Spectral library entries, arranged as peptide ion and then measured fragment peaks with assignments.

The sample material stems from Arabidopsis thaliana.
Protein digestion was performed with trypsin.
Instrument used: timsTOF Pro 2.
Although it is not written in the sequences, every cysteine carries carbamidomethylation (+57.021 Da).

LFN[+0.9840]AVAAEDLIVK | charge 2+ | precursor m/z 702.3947
233.166|18 a2,234.176|12,262.172|10,330.184|9
334.139|5 internal FN[+0.9840]A,357.111|7,357.181|13,359.243|11
360.223|8,368.146|6,415.202|7,427.152|6
447.218|10 b4,448.234|11,455.138|8,457.279|10
459.260|6,466.201|5,477.844|5,501.296|16
529.269|22 b5-NH3,541.305|9,546.301|16 b5,546.330|5
548.300|7,572.814|12,583.307|7,589.386|10
599.296|9,616.193|7,625.302|9,643.450|8
645.852|46 y12(2+),654.274|12,684.841|7,685.393|8
688.363|5 b7,694.396|8,694.819|9,704.795|12
717.424|11,736.310|6,743.262|10,753.505|12
768.331|8,787.453|29 y7,788.462|35,811.460|7
840.471|11 y8-H2O,858.488|100 y8,858.506|26,859.264|8
862.469|5,865.430|10,880.449|6,913.325|9
957.561|72 y9,975.542|5,1028.603|5 y10,1029.597|5
1143.625|49 y11,1148.110|5,1160.457|6,1238.626|7
ID confidence: 0.98

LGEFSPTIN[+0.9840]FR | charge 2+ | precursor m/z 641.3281
248.138|19,253.101|18,275.176|5,300.161|12 b3
322.188|21 y2,381.119|16,387.187|12,437.216|18 y3
461.249|7,470.766|10,485.286|12,492.239|7
500.271|16,506.263|15,510.222|6,516.246|38 b5-H2O
526.223|11,531.319|5,535.262|7,538.300|7
550.303|5 y4,560.279|8,567.275|11,631.311|7 b6
651.351|10 y5,660.331|12,675.331|8,682.429|5
699.086|10,724.460|7,730.381|3 y6-H2O,737.258|10
748.395|100 y6,748.696|11,749.436|14,751.247|7
751.407|5,754.447|9,755.368|9,766.373|11
769.392|9,830.431|6,833.413|9,835.428|56 y7
837.553|6,838.428|15,839.704|12,855.407|6
864.305|5,873.430|9,892.436|11,900.433|4
980.508|8,982.503|23 y8,985.526|8,995.488|9
1005.005|11,1077.497|5,1090.530|6 b10-NH3,1097.573|7
1112.534|8,1149.427|8,1169.578|10,1170.558|9
ID confidence: 0.99